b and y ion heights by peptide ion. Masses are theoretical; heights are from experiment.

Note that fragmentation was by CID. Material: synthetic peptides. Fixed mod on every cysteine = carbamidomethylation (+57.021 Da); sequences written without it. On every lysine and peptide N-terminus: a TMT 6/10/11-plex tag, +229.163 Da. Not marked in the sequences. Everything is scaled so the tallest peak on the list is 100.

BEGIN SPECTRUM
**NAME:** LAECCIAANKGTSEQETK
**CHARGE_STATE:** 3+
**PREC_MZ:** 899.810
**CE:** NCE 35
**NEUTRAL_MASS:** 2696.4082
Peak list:
• add_peak(376.276, 100) (y1+)
• add_peak(1178.088, 97) (y17++)
• add_peak(863.467, 88) (y5+)
• add_peak(861.475, 76) (y12++)
• add_peak(795.431, 55) (b10++)
• add_peak(1078.048, 52) (y15++)
• add_peak(1111.053, 52) (b16++)
• add_peak(734.425, 48) (y4+)
• add_peak(918.017, 45) (y13++)
• add_peak(477.323, 42) (y2+)
• add_peak(733.417, 42) (y9++)
• add_peak(874.465, 42) (b12++)
• add_peak(790.438, 39) (y10++)
• add_peak(414.291, 33) (b2+)
• add_peak(543.334, 33) (b3+)
• add_peak(823.942, 30) (b11++)
• add_peak(982.503, 30) (b14++)
• add_peak(1046.532, 30) (b15++)
• add_peak(1047.516, 30) (b7+)
• add_peak(976.479, 27) (b6+)
• add_peak(1161.577, 27) (b17++)
• add_peak(950.499, 24) (y6+)
• add_peak(1142.569, 24) (y16++)
• add_peak(606.366, 21) (y3+)
• add_peak(703.365, 21) (b4+)
• add_peak(917.981, 21) (b13++)
• add_peak(1108.568, 21) (y8+)
• add_peak(1118.554, 21) (b8+)
• add_peak(1232.596, 21) (b9+)
• add_peak(998.033, 18) (y14++)
• add_peak(343.254, 15) (b1+)
• add_peak(825.957, 15) (y11++)
• add_peak(475.753, 12) (y6++)
• add_peak(1579.869, 12) (y10+)
• add_peak(1051.547, 9) (y7+)
• add_peak(1650.906, 9) (y11+)
• add_peak(432.237, 6) (y5++)
• add_peak(554.788, 6) (y8++)
• add_peak(1646.876, 3) (b11+)
END SPECTRUM

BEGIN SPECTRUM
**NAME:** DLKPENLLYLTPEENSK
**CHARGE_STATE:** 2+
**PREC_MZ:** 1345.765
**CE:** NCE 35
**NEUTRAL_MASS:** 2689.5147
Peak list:
• add_peak(932.489, 100) (y6+)
• add_peak(1173.670, 93) (y16++)
• add_peak(815.539, 63) (b3+)
• add_peak(1033.536, 60) (y7+)
• add_peak(1875.990, 47) (y14+)
• add_peak(1309.684, 46) (y9+)
• add_peak(1657.993, 35) (b10+)
• add_peak(1759.041, 35) (b11+)
• add_peak(1544.909, 32) (b9+)
• add_peak(1146.620, 30) (y8+)
• add_peak(1268.761, 26) (b7+)
• add_peak(1381.846, 25) (b8+)
• add_peak(1422.768, 18) (y10+)
• add_peak(577.351, 14) (y3+)
• add_peak(706.393, 14) (y4+)
• add_peak(1041.635, 14) (b5+)
• add_peak(1155.677, 13) (b6+)
• add_peak(1649.895, 13) (y12+)
• add_peak(835.436, 6) (y5+)
• add_peak(1985.136, 6) (b13+)
• add_peak(772.958, 5) (b9++)
• add_peak(1057.593, 5) (b14++)
• add_peak(1535.852, 5) (y11+)
• add_peak(993.072, 4) (b13++)
• add_peak(1158.130, 4) (b16++)
• add_peak(376.276, 3) (y1+)
• add_peak(458.281, 3) (b2+)
• add_peak(691.426, 3) (b8++)
• add_peak(938.499, 3) (y14++)
• add_peak(1117.128, 3) (y15++)
• add_peak(463.308, 1) (y2+)
• add_peak(1778.937, 1) (y13+)
END SPECTRUM

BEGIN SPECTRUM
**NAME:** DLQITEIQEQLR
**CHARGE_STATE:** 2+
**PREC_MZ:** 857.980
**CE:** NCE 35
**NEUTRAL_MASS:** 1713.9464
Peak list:
• add_peak(586.340, 100) (b3+)
• add_peak(1016.537, 87) (y8+)
• add_peak(929.514, 71) (b6+)
• add_peak(786.447, 60) (y6+)
• add_peak(1129.621, 58) (y9+)
• add_peak(345.197, 54) (b1+)
• add_peak(699.424, 52) (b4+)
• add_peak(1042.598, 48) (b7+)
• add_peak(1370.764, 46) (y11+)
• add_peak(800.472, 35) (b5+)
• add_peak(458.281, 33) (b2+)
• add_peak(1257.680, 33) (y10+)
• add_peak(915.489, 23) (y7+)
• add_peak(1299.699, 23) (b9+)
• add_peak(673.363, 21) (y5+)
• add_peak(416.262, 19) (y3+)
• add_peak(1170.657, 19) (b8+)
• add_peak(1427.758, 12) (b10+)
• add_peak(545.304, 10) (y4+)
• add_peak(1540.842, 10) (b11+)
• add_peak(288.203, 4) (y2+)
• add_peak(629.344, 4) (y10++)
• add_peak(685.886, 4) (y11++)
END SPECTRUM

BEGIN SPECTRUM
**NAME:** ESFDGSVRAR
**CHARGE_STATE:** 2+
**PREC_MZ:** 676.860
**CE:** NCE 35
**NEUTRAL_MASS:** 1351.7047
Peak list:
• add_peak(645.379, 100) (y6+)
• add_peak(708.340, 25) (b4+)
• add_peak(589.804, 7) (b9++)
• add_peak(359.213, 2) (b1+)
• add_peak(497.757, 2) (y9++)
• add_peak(1178.600, 2) (b9+)
• add_peak(760.406, 1) (y7+)
• add_peak(994.506, 1) (y9+)
END SPECTRUM

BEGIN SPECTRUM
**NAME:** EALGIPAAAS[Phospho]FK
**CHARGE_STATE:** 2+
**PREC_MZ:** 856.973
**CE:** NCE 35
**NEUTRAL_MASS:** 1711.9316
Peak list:
• add_peak(713.440, 100) (b5+)
• add_peak(1000.507, 35) (y7+)
• add_peak(903.454, 26) (y6+)
• add_peak(376.276, 21) (y1+)
• add_peak(523.344, 19) (y2+)
• add_peak(600.355, 16) (b4+)
• add_peak(810.492, 13) (b6+)
• add_peak(543.334, 12) (b3+)
• add_peak(359.213, 11) (b1+)
• add_peak(430.250, 7) (b2+)
• add_peak(1113.591, 7) (y8+)
• add_peak(1170.612, 7) (y9+)
• add_peak(1023.604, 6) (b9+)
• add_peak(690.343, 5) (y3+)
• add_peak(761.380, 5) (y4+)
• add_peak(832.417, 5) (y5+)
• add_peak(952.567, 5) (b8+)
• add_peak(1337.670, 5) (b11+)
• add_peak(881.529, 4) (b7+)
• add_peak(1354.733, 3) (y11+)
• add_peak(585.810, 2) (y9++)
• add_peak(677.870, 2) (y11++)
• add_peak(1190.602, 2) (b10+)
• add_peak(452.231, 1) (y6++)
• add_peak(500.757, 1) (y7++)
END SPECTRUM